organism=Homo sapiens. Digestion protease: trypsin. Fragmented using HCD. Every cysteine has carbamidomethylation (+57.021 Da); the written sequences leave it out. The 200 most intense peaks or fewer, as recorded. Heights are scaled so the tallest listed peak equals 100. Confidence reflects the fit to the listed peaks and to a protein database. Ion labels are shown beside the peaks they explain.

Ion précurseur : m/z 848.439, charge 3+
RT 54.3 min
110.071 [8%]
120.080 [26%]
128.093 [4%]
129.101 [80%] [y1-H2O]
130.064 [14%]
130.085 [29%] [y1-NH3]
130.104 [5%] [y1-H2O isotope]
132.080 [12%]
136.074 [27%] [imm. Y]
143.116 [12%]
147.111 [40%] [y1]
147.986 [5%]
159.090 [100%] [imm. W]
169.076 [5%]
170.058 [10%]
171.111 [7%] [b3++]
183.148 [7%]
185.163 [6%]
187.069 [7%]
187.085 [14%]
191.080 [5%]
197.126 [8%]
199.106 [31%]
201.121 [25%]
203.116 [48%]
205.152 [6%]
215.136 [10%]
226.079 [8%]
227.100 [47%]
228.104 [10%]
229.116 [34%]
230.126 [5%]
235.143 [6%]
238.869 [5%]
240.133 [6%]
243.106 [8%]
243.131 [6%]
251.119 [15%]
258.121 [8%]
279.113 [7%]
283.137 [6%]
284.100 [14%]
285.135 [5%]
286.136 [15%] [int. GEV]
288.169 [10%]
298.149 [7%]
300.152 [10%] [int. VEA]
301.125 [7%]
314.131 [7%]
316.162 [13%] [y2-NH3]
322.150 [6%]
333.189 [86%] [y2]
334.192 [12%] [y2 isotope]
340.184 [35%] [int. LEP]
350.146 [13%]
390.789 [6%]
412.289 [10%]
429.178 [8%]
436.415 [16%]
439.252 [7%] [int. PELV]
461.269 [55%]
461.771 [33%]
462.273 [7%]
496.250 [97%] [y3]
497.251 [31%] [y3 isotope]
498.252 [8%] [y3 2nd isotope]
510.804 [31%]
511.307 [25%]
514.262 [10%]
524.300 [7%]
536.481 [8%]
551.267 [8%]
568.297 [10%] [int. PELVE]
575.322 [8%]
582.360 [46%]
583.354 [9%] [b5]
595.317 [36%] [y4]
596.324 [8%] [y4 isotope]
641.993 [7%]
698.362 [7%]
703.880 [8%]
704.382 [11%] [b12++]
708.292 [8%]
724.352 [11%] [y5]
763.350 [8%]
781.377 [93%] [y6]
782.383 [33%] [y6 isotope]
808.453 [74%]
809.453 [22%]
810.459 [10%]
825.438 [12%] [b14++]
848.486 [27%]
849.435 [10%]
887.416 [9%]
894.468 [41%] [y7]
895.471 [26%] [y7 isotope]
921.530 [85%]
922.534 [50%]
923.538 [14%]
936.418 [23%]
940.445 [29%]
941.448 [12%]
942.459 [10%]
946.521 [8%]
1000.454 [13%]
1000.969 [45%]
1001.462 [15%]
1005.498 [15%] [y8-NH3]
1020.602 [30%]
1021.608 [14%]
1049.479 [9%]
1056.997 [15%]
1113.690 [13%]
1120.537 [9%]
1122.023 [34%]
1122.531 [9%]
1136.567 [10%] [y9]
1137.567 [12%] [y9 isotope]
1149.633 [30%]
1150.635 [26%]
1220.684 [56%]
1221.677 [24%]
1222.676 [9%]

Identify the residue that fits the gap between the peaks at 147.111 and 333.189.
A difference of 186.078 is observed; it matches tryptophan (W), residue mass 186.079.

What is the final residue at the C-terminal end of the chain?
Lysine, symbol K.

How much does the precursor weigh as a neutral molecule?
2542.295 Da, the result of (m/z minus 1.00728) times 3.

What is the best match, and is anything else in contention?
[Acetyl]-AVKLEPELVEAWNQLGEVYWK
Confidence: confident

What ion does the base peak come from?
m/z 159.090, ion imm. W, the immonium ion of tryptophan.

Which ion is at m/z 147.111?
Identity of m/z 147.111: y1 - the last residue (K), charge 1+.